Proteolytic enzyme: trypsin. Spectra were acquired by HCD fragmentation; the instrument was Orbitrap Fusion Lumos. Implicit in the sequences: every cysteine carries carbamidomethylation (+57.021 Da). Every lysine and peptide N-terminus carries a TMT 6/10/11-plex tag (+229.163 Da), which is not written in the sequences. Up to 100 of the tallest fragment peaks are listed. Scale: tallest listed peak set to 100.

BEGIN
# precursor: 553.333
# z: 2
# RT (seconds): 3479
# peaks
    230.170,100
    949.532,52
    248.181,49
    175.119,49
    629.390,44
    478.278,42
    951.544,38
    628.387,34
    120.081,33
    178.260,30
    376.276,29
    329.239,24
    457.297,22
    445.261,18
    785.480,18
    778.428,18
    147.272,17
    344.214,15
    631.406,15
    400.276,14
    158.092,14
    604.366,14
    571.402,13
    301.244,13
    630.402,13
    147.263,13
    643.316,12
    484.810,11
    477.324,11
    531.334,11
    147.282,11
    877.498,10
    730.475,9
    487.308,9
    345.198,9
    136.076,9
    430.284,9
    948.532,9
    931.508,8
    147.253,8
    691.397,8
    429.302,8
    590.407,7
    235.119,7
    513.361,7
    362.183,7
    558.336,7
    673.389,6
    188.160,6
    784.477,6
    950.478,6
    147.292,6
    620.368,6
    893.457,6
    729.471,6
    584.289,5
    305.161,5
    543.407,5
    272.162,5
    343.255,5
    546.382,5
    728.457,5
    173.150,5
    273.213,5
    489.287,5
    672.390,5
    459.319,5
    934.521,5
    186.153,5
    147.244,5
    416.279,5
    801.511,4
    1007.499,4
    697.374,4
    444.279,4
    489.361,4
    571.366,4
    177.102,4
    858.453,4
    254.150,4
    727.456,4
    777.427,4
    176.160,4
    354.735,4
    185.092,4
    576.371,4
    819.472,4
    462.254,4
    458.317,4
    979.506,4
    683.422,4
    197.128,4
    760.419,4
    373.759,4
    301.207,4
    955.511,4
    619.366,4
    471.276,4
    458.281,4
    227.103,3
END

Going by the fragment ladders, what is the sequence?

Precursor m/z 553.333 at 2+ works out to 1104.651 Da neutral mass.

From the C-terminus, the y series, with water plus one proton (19.018) as its origin:
y1 175.119: +156.101 = R
y ion 478.278: +303.159 = a gap (could be F + R, in either order)
y ion 777.427: +299.149 = a gap (could be L/I + W, in either order)
Step from the final y ion to the whole peptide (MH+): 328.23 = V with the terminal +229.16

b series, read from the N-terminus, beginning at a proton (1.007):
b1 329.239: +328.232 = V with the terminal +229.16
b2 400.276: +71.037 = A
b3 513.361: +113.085 = L/I
b4 628.387: +115.026 = D
b5 727.456: +99.069 = V
b6 784.477: +57.021 = G
Between the last b ion and the whole peptide (MH+ - H2O): 303.17 = a gap (could be F + R, in either order)

Given the precursor mass, the b ion at 784.477 and the y ion at 175.119 break bonds that are 147.07 apart: F

Sequence matched: VAIDVGFR (theoretical mass 1104.649 Da). The mass differences alone cannot distinguish L from I.

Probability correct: 0.99
Ions assigned:
175.119	y1
478.278	y4
777.427	y7
329.239	b1
400.276	b2
513.361	b3
628.387	b4
727.456	b5
784.477	b6
158.092	y1-NH3
305.161	y2-NH3
362.183	y3-NH3
301.244	a1
120.081	immonium F
230.170	cleaved tag